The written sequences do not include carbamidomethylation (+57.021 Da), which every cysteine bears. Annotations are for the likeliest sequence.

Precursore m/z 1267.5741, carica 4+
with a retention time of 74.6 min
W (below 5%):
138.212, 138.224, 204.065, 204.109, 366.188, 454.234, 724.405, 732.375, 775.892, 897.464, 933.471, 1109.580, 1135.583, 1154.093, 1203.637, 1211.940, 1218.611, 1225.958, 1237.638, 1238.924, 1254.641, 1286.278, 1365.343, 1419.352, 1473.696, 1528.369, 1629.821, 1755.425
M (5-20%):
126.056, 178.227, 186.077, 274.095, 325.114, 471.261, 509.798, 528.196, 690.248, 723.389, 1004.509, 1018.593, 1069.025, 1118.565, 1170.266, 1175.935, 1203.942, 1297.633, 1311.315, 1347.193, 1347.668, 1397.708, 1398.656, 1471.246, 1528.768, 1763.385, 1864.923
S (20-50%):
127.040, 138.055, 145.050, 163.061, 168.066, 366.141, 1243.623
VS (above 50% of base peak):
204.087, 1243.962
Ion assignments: 723.389 y6, 1018.593 y9, 509.798 y9^2+, 775.892 y14^2+, 1004.509 y18^2+, 1069.025 y19^2+, 1118.565 y20^2+, 1154.093 y21^2+, 1218.611 y22^2+, 1297.633 y24^2+, 1397.708 y26^2+, 1471.246 y27^2+, 471.261 b5, 732.375 b7, 454.234 b5-NH3, 138.055 HexNAc fragment, 168.066 HexNAc-2H2O, 186.077 HexNAc-H2O, 204.087 HexNAc, 366.141 HexHexNAc, 528.196 Hex2HexNAc, 1175.935 Y0^3+, 1243.623 Y1^3+, 1311.315 Y2^3+, 1365.343 Y3^3+, 1419.352 Y4^3+, 1763.385 Y0^2+, 1864.923 Y1^2+, 1243.962 Y1^3+ iso1
Top candidate: SLGNVN(HexNAc2Hex7)FTVSAEAVESQELCGSEVPVVPEHGRK with an M+1 precursor (90%)
Modified residues: an N-glycan of composition HexNAc2Hex7 on N6 | Theoretical neutral mass: 5065.2491 Da | Intensity explained: 67% | Protein match: Alpha-2-macroglobulin (A2M, Q7SIH1) | Position in protein: 865-897 | Protein's organism: Bos taurus | Residues the ladder does not order: S1-V5, T8-V9, S10-A11, S16-L19, C20-V24, P25-V27, P28-K33

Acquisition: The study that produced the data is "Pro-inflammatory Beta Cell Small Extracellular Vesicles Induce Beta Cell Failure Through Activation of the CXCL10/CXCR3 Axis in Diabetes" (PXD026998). The sample originates from Mus musculus. Proteins were subjected to digestion with trypsin. Precursors were fragmented using HCD; instrument: Orbitrap Fusion Lumos.